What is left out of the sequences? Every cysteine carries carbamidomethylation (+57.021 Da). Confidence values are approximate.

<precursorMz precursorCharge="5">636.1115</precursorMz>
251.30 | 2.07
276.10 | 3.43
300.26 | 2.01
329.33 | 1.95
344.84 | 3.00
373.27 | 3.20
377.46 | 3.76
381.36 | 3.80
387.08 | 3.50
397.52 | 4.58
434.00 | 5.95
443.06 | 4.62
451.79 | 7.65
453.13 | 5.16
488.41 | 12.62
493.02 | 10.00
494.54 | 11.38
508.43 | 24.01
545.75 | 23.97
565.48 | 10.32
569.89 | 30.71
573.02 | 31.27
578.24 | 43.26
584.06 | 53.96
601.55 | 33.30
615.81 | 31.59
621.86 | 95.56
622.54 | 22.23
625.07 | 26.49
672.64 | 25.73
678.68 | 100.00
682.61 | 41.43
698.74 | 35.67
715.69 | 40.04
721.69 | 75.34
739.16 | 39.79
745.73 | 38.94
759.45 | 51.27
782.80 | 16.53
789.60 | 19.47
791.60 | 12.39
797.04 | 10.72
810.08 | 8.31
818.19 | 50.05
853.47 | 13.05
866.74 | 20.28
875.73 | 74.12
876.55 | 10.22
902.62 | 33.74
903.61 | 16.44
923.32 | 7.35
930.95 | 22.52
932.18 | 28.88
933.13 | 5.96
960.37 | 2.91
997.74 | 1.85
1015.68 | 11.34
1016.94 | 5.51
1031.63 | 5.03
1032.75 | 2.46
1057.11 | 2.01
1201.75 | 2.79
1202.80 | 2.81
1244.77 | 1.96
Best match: STEDREALLEGLLDGTIDCIATDHAPHAR
Match probability: 0.99
Modified residues: only the fixed ones; Calculated monoisotopic mass: 3175.5204 Da; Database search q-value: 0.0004; Protein: Dihydroorotase (pyrC, P65905); Protein positions: 281-309; Species: Staphylococcus aureus; Neutral mass: 3175.521 Da; Order not shown by the fragments: S1-A7, C19-I20, A21-D23, A25-R29
Marked peaks: 678.68 -> y(19)³⁺, 621.86 -> y(17)³⁺, 721.69 -> y(20)³⁺, 875.73 -> y(16)²⁺, 584.06 -> y(16)³⁺, 759.45 -> y(21)³⁺, 818.19 -> y(15)²⁺, 682.61 -> y(12)²⁺, 739.16 -> y(13)²⁺, 902.62 -> b(8), 601.55 -> b(11)²⁺, 573.02 -> b(10)²⁺, 932.18 -> y(17)²⁺, 625.07 -> y(11)²⁺, 508.43 -> b(9)²⁺, 545.75 -> y(15)³⁺, 789.60 -> y(14)²⁺, 903.61 -> b(8) iso1, 488.41 -> y(9)²⁺, 791.60 -> b(15)-H2O²⁺, 1015.68 -> b(9), 797.04 -> y(22)³⁺, 451.79 -> b(8)²⁺, 1016.94 -> y(19)²⁺, 276.10 -> y(5)²⁺, 344.84 -> y(6)²⁺, 1201.75 -> b(11), 300.26 -> b(3)-H2O

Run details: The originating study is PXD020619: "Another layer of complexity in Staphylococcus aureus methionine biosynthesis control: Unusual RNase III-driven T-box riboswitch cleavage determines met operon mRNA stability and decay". Sample: Staphylococcus aureus subsp. aureus str. Newman. Conditions of this sample: strain: Newman; material: cells; medium: chemically defined medium without methionine; treatment: methionine addition after methionine deprivation; dose: 10 mM methionine. Digestion of the proteins employed trypsin. Fragments were measured at unit resolution, so match them within 0.5 m/z.